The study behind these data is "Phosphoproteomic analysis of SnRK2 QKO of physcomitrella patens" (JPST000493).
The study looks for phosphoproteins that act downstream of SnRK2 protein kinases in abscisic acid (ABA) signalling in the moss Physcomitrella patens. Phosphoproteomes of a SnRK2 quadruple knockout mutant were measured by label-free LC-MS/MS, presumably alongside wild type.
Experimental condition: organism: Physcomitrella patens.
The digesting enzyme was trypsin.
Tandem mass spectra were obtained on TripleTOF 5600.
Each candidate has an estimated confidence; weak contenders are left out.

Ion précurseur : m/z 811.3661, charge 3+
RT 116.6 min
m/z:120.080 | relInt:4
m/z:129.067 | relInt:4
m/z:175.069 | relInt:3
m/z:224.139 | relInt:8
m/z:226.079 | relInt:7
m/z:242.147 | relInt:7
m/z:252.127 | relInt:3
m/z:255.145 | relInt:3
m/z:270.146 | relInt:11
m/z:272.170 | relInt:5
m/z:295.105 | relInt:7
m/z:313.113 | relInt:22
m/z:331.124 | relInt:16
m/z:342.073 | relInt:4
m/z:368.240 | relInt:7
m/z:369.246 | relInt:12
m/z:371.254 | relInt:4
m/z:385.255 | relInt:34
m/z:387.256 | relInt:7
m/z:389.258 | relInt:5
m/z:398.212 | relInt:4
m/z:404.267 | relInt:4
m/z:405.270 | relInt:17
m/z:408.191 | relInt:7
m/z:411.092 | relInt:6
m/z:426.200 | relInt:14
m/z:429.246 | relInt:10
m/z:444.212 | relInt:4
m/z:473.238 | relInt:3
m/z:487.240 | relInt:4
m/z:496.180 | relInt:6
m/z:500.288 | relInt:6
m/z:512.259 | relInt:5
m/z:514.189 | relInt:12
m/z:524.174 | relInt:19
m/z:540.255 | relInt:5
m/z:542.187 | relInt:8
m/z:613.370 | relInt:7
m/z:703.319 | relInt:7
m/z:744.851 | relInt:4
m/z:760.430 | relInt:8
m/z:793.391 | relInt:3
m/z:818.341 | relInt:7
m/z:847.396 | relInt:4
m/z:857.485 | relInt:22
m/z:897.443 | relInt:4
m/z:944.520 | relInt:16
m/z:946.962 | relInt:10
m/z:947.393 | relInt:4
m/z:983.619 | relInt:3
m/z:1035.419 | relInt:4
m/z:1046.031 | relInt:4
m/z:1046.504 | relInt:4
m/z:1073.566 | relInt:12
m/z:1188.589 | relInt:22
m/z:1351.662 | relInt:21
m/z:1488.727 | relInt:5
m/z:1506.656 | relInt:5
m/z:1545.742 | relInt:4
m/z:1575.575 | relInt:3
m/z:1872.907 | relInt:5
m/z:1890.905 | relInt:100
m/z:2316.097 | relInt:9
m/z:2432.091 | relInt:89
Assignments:
ion	m/z
y2 +PR	272.170
y3 +L	385.255
y4 +D	500.288
y5 +L	613.370
y6 +F	760.430
y7 +P	857.485
y7^2+	429.246
y8 +S	944.520
y9 +E	1073.566
y10 +D	1188.589
y11 +Y	1351.662
y12 +H	1488.727
y12^2+	744.851
y13 +G	1545.742
y15^2+ +TF	897.443
y16 +P	1890.905
y18^2+ +SI	1046.031
b2 +SS	175.069
b3 +S(ph)	342.073
b5 +SI	542.187
b14	1575.575
y2-NH3	255.145
y16-H2O	1872.907
b4-H3PO4	331.124
b4-H2O	411.092
b5-H3PO4	444.212
b5-H2O	524.174
a5	514.189
precursor	2432.091
internal-PFLD	473.238
internal-PTFGH	540.255
internal-PTFGHY	703.319
imm(F)	120.080
ID: SSS(ph)SIPTFGHYDESPFLDLPR
Certainty: weak
Other contenders: SS(ph)SSIPTFGHYDESPFLDLPR (very weak); S(ph)SSSIPTFGHYDESPFLDLPR (very weak)
These differ only in where the modification sits.
Precursor neutral mass: 2431.076 Da